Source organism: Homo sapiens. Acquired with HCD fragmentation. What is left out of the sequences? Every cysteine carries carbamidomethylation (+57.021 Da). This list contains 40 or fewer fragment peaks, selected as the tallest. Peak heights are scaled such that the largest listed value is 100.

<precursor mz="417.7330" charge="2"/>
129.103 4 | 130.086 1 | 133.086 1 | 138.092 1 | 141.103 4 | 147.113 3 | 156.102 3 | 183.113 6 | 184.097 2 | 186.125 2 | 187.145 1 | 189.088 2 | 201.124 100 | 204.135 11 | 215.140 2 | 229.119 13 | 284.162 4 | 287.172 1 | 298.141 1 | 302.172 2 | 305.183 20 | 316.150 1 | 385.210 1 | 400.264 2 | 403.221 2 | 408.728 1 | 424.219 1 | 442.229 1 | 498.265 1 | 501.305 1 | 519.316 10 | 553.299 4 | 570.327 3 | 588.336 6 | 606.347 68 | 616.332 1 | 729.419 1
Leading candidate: DLSTLTGK
Confidence: 0.99
Theoretical neutral mass: 833.4494 Da | Precursor error: +2.4 ppm | Backbone bonds with an ion: 5 of 7 | Organism: Homo sapiens
Annotation: 147.113 is y1 | 204.135 is y2 | 305.183 is y3 | 519.316 is y5 | 606.347 is y6 | 229.119 is b2 | 316.150 is b3 | 129.103 is y1-H2O | 130.086 is y1-NH3 | 186.125 is y2-H2O | 287.172 is y3-H2O | 501.305 is y5-H2O | 588.336 is y6-H2O | 298.141 is b3-H2O | 201.124 is a2 | 408.728 is precursor-H2O++ | 187.145 is int TL-CO | 189.088 is int ST | 215.140 is int TL | 284.162 is int LST-H2O | 302.172 is int LST | 403.221 is int STLT